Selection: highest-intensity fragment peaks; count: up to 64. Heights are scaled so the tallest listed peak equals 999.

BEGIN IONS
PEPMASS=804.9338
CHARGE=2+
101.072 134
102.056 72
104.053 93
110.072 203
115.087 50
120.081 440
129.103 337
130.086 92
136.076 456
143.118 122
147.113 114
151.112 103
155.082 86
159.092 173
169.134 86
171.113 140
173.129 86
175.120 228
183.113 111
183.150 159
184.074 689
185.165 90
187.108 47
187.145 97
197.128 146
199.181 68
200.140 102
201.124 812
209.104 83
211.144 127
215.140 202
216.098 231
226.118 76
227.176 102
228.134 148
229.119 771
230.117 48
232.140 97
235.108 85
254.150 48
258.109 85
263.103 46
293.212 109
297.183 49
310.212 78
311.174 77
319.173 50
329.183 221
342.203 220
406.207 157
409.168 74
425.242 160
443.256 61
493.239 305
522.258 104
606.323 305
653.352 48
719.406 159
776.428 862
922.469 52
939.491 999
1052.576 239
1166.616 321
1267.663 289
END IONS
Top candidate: DLLTNLYGLLSSGSR
Estimated confidence: 99%
Error: +0.7 ppm
Backbone bonds with an ion: 12 of 14
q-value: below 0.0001
Species: Neurospora crassa
Precursor neutral mass: 1607.853 Da
Peak annotations:
136.076	immonium Y
143.118	int. GL-CO
171.113	int. GL
175.120	y1
187.145	int. LT-CO
197.128	int. LT-H2O
199.181	int. LL-CO
200.140	int. NL-CO
201.124	a2
215.140	int. LT
216.098	int. TN
227.176	int. LL
228.134	int. NL
229.119	b2
311.174	int. LTN-H2O
319.173	y3
329.183	int. LTN
342.203	b3
406.207	y4
425.242	b4-H2O
443.256	b4
493.239	y5
606.323	y6
653.352	b6-NH3
719.406	y7
776.428	y8
922.469	y9-NH3
939.491	y9
1052.576	y10
1166.616	y11
1267.663	y12

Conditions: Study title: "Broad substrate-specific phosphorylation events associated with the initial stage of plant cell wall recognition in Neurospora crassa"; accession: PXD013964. The sample comes from Neurospora crassa. Conditions of this sample: strain: FGSC 2489; genotype: wild type; medium: Vogel's salts, pre-grown on 2% sucrose; treatment: cellobiose; dose: 0.5%; time: 2 minute. Proteolytic enzyme: trypsin. The instrument was Q Exactive.